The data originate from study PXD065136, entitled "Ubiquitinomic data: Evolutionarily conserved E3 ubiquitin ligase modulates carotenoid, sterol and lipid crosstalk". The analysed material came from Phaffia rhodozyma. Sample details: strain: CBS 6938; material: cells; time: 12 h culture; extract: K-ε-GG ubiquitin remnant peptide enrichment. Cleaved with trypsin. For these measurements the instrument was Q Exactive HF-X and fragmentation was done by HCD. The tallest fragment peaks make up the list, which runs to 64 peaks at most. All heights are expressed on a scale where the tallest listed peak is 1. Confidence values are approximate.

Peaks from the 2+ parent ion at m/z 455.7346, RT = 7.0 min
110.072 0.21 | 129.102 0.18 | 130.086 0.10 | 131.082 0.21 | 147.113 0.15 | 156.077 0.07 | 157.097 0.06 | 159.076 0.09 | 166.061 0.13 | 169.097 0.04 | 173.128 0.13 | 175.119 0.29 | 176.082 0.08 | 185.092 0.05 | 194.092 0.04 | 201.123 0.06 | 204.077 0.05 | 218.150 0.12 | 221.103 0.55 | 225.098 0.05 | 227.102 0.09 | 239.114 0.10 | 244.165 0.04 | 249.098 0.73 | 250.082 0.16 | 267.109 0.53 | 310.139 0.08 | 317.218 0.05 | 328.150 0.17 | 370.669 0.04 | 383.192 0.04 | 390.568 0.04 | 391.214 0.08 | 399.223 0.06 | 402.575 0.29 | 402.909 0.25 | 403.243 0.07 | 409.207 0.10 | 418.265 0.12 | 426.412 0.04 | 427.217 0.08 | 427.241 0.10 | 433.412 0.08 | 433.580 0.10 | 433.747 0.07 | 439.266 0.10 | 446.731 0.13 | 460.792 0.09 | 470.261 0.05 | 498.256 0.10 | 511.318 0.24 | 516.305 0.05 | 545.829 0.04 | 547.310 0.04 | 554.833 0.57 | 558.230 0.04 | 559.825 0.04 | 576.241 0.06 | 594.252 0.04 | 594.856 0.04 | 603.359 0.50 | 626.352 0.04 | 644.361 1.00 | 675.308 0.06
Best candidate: EHPETVAK (confidence 99%)
Calculated mass: 909.4556 Da
Precursor error: -1.0 ppm
Intensity explained: 45%
Bond coverage: 7 of 7
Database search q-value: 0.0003
Protein match: Mitochondrial outer membrane protein OM14 C-terminal domain-containing protein (A0A0F7SME8)
Taxon: Phaffia rhodozyma
Peak identities: y6 644.361, b2-H2O 249.098, b2 267.109, imm(H) 110.072, y1-H2O 129.102, PET internal 328.150, y1 147.113, p-H2O²⁺ 446.731, y2 218.150, y4 418.265, y1-NH3 130.086, a2 239.114, PETVA internal 498.256, PET-H2O internal 310.139, PETV internal 427.217, y7²⁺ 391.214, b6-H2O 675.308, b5-H2O 576.241, y2-NH3 201.123, y3 317.218, y5 547.310, y6-H2O 626.352, b5 594.252